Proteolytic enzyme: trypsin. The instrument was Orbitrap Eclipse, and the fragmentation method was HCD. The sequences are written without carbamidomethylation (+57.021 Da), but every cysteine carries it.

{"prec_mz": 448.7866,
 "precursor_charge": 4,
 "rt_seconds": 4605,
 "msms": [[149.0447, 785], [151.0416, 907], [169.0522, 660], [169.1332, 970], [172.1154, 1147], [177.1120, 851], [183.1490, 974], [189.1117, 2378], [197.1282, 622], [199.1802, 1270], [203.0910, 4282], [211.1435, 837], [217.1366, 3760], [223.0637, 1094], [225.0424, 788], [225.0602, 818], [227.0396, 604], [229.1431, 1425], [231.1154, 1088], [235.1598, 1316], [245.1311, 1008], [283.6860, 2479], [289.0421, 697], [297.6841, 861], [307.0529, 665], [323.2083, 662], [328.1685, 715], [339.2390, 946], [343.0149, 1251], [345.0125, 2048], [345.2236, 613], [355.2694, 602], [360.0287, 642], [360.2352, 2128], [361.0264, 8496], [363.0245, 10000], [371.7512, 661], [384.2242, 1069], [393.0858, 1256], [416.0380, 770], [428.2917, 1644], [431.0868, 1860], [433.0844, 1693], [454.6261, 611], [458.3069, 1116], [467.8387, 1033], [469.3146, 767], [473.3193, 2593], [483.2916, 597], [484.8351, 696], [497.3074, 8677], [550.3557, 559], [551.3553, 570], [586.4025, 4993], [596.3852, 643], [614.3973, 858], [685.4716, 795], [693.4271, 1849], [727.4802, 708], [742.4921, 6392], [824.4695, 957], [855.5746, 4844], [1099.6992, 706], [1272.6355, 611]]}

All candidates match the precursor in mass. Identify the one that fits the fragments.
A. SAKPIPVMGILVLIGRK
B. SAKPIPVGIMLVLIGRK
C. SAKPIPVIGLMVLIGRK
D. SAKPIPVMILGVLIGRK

Choice D (SAKPIPVMILGVLIGRK).

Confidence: confident, 99%
Peak identities:
497.3074 b5
742.4921 y7
586.4025 y5
855.5746 y8
473.3193 y4
360.2352 y3
693.4271 b7
428.2917 y8^2
384.2242 b4
824.4695 b8
339.2390 int. KPI
297.6841 b6^2
685.4716 y6
469.3146 a5
328.1685 int. PVM
1099.6992 y10
484.8351 y9^2
371.7512 y7^2
550.3557 y10^2